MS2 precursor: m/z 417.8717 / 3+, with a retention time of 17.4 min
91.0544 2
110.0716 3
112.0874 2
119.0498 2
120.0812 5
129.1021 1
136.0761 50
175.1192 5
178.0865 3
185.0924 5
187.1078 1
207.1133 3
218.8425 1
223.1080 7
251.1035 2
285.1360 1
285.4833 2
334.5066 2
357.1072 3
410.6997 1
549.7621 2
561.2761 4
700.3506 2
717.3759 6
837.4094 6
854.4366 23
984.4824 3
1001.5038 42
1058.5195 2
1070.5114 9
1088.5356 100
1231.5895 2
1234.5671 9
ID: YSFHRGNSQR
Probability: 99%
Modified residues: none
Formula: C53H78N20O16
Bond coverage: 6 of 9
From protein: HIG1 domain family member 2A, mitochondrial (HIGD2A, Q9BW72)
Residues: 65-74
Measured neutral mass: 1250.593 Da
Labelled peaks:
immonium H 110.0716
immonium R-NH3 112.0874
immonium F 120.0812
immonium Y 136.0761
y1+ 175.1192
a2+ 223.1080
b2+ 251.1035
internal-FH 285.1360
y7+++ 285.4833
y8+++ 334.5066
y5+ 561.2761
y6-NH3+ 700.3506
y6+ 717.3759
y7-NH3+ 837.4094
y7+ 854.4366
y8-NH3+ 984.4824
y8+ 1001.5038
y9+ 1088.5356

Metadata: Sampled organism(s): Homo sapiens. Recorded for this sample: extract: MHC class I immunoprecipitated peptides. Note that the peptides were measured with no protease digestion. The data come from orbitrap.